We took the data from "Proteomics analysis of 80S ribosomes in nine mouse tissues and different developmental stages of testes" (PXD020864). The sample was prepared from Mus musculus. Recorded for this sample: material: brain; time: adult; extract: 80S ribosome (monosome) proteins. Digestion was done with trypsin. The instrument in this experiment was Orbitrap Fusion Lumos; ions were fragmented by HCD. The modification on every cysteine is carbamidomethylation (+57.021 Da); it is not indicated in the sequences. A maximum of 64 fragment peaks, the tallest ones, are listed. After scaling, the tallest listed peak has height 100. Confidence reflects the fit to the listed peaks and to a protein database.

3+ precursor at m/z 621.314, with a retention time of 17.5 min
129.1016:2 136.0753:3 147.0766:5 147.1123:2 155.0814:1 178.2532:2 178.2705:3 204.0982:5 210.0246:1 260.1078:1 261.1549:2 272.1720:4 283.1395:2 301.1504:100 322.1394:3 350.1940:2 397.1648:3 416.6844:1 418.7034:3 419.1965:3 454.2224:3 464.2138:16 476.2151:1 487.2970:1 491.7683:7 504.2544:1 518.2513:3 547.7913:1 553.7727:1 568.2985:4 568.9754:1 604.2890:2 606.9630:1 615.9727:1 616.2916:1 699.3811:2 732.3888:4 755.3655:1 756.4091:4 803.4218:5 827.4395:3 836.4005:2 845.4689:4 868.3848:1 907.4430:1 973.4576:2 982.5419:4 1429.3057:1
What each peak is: 487.2970 y5 | 699.3811 y7 +PD | 350.1940 y7++ | 756.4091 y8 +G | 827.4395 y9 +A | 836.4005 b7 | 418.7034 b7++ | 907.4430 b8 +A | 454.2224 b8++ | 518.2513 b9++ +Q | 553.7727 b10++ +A
Proposed sequence: LREHGNEAQAGPDAALGR [very likely, 90%]
Mods: none | Chemical formula: C76H124N28O27 | Calculated mass: 1860.9191 Da | Intensity explained: 11% | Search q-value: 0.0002 | Protein: 3'(2'),5'-bisphosphate nucleotidase 1 (Bpnt1, A0A1B0GRV0) | Location: 165-182 | Neutral mass: 1860.920 Da